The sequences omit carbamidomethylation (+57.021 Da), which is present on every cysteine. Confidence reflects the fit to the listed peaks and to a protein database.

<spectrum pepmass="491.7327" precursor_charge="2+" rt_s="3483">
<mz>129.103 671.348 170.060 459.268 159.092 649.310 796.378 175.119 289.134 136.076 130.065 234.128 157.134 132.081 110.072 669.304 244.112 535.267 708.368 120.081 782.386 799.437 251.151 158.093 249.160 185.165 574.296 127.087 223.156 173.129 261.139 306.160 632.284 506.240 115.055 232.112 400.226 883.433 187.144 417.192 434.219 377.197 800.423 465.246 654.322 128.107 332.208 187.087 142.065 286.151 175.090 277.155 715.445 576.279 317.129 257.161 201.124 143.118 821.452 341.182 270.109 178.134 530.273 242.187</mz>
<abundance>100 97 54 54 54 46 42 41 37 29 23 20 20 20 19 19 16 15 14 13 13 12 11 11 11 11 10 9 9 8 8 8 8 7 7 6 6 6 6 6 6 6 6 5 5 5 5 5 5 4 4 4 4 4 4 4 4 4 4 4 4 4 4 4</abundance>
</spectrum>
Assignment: WFNTCVR
Confidence: 0.99
Modified residues: only the fixed ones | Theoretical neutral mass: 981.4491 Da | Mass error: +1.8 ppm | Bond coverage: 5 of 6 | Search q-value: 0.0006 | Taxon: Mus musculus | Neutral mass: 981.451 Da
Fragment assignments: 120.081 (imm(F)); 158.093 (y1-17); 159.092 (imm(W)); 175.119 (y1); 257.161 (y2-17); 306.160 (a2); 417.192 (y3-17); 434.219 (y3); 535.267 (y4); 632.284 (y5-17); 649.310 (y5); 796.378 (y6)

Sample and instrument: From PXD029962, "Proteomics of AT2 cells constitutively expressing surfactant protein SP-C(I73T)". The sample is from Mus musculus. Sample conditions: strain: C57BL/6J; material: isolated lung alveolar type 2 cells; genotype: Sftpc I73T knock-in with Emc3 deletion in AT2 cells (I73T/CreERT;Emc3 flox/flox). Peptides were produced with trypsin as the protease. Recorded with HCD fragmentation (instrument: Q Exactive HF).